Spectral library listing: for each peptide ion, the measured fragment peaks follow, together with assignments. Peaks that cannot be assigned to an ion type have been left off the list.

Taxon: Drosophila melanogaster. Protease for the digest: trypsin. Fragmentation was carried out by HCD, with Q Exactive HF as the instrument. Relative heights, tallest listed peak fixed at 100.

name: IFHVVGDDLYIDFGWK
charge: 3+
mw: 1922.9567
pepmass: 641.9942
mz: [136.0759, 147.1129, 159.0916, 201.1240, 229.1171, 256.1670, 390.2120, 398.2184, 497.2863, 537.2840, 596.3637, 652.3127, 765.3935, 883.4281, 928.4571, 996.5090]
h: [100, 18, 19, 10, 11, 17, 15, 45, 19, 51, 14, 61, 41, 23, 19, 17]
label: ["imm. Y", "y1", "imm. W", "int DL-CO", "int DL", "int VVG", "y3", "b3", "b4", "y4", "b5", "y5", "y6", "b8", "y7", "b9"]
Assignment confidence: 99%

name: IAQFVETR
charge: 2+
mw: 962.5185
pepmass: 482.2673
mz: [72.0815, 84.0450, 86.0971, 101.0717, 102.0557, 120.0817, 157.1335, 158.0933, 175.1190, 185.1294, 276.1669, 313.1913, 381.2038, 405.2095, 504.2795, 651.3422, 762.3876, 779.4131, 850.4447]
h: [24, 7, 100, 17, 6, 16, 18, 4, 28, 7, 21, 4, 6, 13, 6, 25, 5, 8, 5]
label: ["imm. V", "imm. E-H2O", "imm. L/I", "imm. Q", "imm. E", "imm. F", "a2", "y1-NH3", "y1", "b2", "y2", "b3", "y6-H2O 2+", "y3", "y4", "y5", "y6-NH3", "y6", "y7"]
Assignment confidence: 99%